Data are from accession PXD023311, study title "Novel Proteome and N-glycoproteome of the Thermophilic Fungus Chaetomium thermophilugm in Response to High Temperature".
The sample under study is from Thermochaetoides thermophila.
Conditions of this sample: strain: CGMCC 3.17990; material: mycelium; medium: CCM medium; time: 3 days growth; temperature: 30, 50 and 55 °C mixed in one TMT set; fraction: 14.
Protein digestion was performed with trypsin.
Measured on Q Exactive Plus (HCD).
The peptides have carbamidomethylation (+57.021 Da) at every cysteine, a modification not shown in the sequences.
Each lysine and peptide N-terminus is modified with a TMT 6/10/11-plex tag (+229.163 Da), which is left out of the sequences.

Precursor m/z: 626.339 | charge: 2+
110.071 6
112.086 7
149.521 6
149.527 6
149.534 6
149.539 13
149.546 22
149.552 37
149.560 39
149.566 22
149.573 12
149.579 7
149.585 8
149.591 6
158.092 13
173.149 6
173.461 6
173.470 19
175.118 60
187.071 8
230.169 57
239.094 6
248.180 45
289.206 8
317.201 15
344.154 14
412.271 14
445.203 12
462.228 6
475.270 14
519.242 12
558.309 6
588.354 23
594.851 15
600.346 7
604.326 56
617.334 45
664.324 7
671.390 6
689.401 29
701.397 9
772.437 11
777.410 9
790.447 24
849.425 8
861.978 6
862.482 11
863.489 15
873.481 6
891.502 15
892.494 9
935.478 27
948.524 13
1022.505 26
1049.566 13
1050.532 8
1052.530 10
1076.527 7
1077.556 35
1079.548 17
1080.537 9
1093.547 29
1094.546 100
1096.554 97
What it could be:
1) SGTLTTTGER (prob. 0.99)
Elemental formula: C48[13C]4H91N14[15N]O20
Intensity explained: 39%
Bonds covered: 8 of 9
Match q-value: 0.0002
Protein: Uncharacterized protein (CTHT_0015540, G0S208)
Position in protein: 323-332
Neutral mass: 1250.663 Da
Residues the ladder does not order: G2-T3
Fragment ions: 112.086 immonium R-NH3; 158.092 y1-NH3; 175.118 y1; 230.169 intact tag; 289.206 a1; 317.201 b1; 344.154 y3-NH3; 445.203 y4-NH3; 462.228 y4; 475.270 b3; 588.354 b4; 617.334 parent-H2O++; 664.324 y6; 671.390 b5-H2O; 689.401 b5; 772.437 b6-H2O; 777.410 y7; 790.447 b6; 873.481 b7-H2O; 891.502 b7; 935.478 y9; 948.524 b8; 1049.566 a9; 1077.556 b9